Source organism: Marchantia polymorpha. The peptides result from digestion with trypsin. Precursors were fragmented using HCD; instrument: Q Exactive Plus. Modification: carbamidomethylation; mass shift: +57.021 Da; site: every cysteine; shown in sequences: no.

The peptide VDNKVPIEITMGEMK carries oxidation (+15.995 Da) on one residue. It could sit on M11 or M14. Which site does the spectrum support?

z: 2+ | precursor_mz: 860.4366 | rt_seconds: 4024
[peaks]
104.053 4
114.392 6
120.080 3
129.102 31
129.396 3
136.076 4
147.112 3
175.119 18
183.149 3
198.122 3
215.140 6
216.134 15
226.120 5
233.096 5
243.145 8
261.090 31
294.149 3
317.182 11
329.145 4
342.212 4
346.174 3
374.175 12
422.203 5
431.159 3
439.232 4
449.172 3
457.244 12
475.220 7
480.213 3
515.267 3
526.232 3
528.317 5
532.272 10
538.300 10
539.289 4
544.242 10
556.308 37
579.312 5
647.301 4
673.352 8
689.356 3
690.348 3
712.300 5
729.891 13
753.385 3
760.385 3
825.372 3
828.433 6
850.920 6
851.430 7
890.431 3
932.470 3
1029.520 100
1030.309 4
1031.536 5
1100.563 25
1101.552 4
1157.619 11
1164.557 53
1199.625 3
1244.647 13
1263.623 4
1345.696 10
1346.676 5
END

y2 at 294.149 and y4 at 480.213: consistent with M14, not with M11. The residue carrying it is M14: VDNKVPIEITMGEM(+15.99)K.

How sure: confident
Peaks accounted for: y1 147.11; y2 294.15; y4 480.21; y6 712.30; y7 825.37; y10 1164.56; y11 1263.62; y13(2+) 753.39; b3 329.15; b4 457.24; b5 556.31; y1-H2O 129.10; y8-CH4SO 890.43; y10-CH4SO 1100.56; y11-CH4SO 1199.63; b4-H2O 439.23; b5-H2O 538.30; b5-NH3 539.29; a5 528.32; prec-CH4SO(2+) 828.43; prec-H2O(2+) 851.43; internal NKV 342.21; immonium M 104.05
Probably co-isolated: MEITSKPTALDEIDR, charge 2, m/z 859.94; its peaks: y1 175.12; b2 261.09; b3 374.18; b4 475.22; y4 532.27; y5 647.30; b6 690.35; y6 760.39; y8 932.47; y9 1029.52; y10 1157.62; y11 1244.65; y12 1345.70